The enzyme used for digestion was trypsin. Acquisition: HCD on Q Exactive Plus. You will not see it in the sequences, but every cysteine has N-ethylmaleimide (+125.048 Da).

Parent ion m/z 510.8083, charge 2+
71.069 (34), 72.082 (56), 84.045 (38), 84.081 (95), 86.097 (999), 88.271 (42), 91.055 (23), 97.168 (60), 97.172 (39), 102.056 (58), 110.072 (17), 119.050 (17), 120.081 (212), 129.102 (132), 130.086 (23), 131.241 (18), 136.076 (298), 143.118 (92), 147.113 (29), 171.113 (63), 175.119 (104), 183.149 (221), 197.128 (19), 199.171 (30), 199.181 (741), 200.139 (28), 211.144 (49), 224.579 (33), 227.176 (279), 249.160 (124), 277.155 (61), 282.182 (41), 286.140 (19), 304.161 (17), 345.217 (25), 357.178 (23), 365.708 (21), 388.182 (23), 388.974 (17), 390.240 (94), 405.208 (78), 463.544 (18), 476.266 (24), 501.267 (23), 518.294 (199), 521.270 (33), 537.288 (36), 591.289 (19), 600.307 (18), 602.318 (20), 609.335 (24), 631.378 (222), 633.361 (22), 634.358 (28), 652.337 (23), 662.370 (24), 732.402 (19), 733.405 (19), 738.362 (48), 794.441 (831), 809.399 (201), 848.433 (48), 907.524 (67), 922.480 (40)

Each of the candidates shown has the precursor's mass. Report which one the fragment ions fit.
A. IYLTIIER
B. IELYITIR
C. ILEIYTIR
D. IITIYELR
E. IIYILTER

E = IIYILTER.

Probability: 0.99
Peaks accounted for: 175.12 -> y1, 304.16 -> y2, 405.21 -> y3, 518.29 -> y4, 631.38 -> y5, 794.44 -> y6, 907.52 -> y7, 227.18 -> b2, 390.24 -> b3, 388.18 -> y3-NH3, 501.27 -> y4-NH3, 199.18 -> a2, 249.16 -> internal IY-CO, 277.16 -> internal IY, 84.05 -> imm E-H2O, 86.10 -> imm L/I, 102.06 -> imm E, 136.08 -> imm Y